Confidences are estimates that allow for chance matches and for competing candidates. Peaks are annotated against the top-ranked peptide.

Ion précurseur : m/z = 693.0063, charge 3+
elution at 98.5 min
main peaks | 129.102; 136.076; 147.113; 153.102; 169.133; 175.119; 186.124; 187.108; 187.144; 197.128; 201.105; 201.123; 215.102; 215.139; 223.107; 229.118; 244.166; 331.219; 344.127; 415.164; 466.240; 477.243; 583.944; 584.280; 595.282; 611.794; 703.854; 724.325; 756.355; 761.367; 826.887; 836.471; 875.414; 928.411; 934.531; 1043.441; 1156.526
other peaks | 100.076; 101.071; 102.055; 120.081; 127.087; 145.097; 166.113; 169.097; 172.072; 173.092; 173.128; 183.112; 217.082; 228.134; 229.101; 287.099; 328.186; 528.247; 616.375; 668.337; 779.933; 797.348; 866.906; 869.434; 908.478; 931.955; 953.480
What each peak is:
- y1 +R, 175.119
- y2 +R, 331.219
- y2 2+, 166.113
- y8, 953.480
- y8 2+, 477.243
- y11 2+ +GPD, 611.794
- y12 2+ +L, 668.337
- y13 2+ +A, 703.854
- y14 2+ +D, 761.367
- y15 2+ +M, 826.887
- y16 2+ +P, 875.414
- y16 3+, 583.944
- y17 2+ +I, 931.955
- b2 +DV, 215.102
- b3 +I, 328.186
- y16-NH3 2+, 866.906
- a2, 187.108
- internal-TV-CO, 173.128
- internal-TV-H2O, 183.112
- internal-PM-CO, 201.105
- internal-TV, 201.123
- internal-PM, 229.101
- internal-PMD, 344.127
- internal-PMDA, 415.164
- internal-PMDAL, 528.247
- Imm-Y, 136.076
- y16 3+ isotope, 584.280
Sequence: DVIPMDALGPDGYSTVDRR
Posterior probability: 0.99
Modifications: none
Calculated mass: 2075.9946 Da
Matched intensity: 55%
Source protein: Splicing regulator ARVCF (ARVCF, O00192)
Residues: 889-907
Organism: Homo sapiens

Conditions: The analysed material came from Homo sapiens. Experimental condition: method: strong cation exchange fractionation; extract: strong cation exchange peptide fraction; fraction: SCX fraction 4. Digestion of the proteins employed trypsin. These are HCD spectra.